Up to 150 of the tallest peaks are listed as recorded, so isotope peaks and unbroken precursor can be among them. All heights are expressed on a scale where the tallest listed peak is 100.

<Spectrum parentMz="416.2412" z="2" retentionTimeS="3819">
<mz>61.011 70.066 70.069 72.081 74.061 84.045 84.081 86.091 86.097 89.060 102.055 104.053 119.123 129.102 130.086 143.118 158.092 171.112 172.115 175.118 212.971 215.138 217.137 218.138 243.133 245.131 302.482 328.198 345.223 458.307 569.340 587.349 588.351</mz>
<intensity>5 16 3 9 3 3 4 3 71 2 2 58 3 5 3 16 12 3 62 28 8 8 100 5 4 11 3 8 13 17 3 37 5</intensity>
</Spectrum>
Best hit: MIELGLR - 99%
Calculated mass: 830.4684 Da | Precursor error: -0.7 ppm | Intensity explained: 76% | Cleavages seen: 4 of 6 | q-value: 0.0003 | Precursor neutral mass: 830.468 Da | Order not fixed by the main ion series: M1-I2, G5-L6
Matched peaks: 84.045 -> E-H2O immonium, 86.097 -> L/I immonium, 102.055 -> E immonium, 104.053 -> M immonium, 143.118 -> int. LG-CO, 158.092 -> y1-NH3, 171.112 -> int. LG, 175.118 -> y1, 215.138 -> int. IE-CO, 217.137 -> a2, 218.138 -> a2 isotope, 243.133 -> int. IE, 245.131 -> b2, 328.198 -> y3-NH3, 345.223 -> y3, 458.307 -> y4, 569.340 -> y5-H2O, 587.349 -> y5, 588.351 -> y5 isotope

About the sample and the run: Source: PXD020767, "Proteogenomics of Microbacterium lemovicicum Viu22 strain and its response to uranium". Sample source (organism): Microbacterium sp. LEw-1055. Sample details: strain: Viu22. Digestion protease: trypsin. Measured on Q Exactive HF.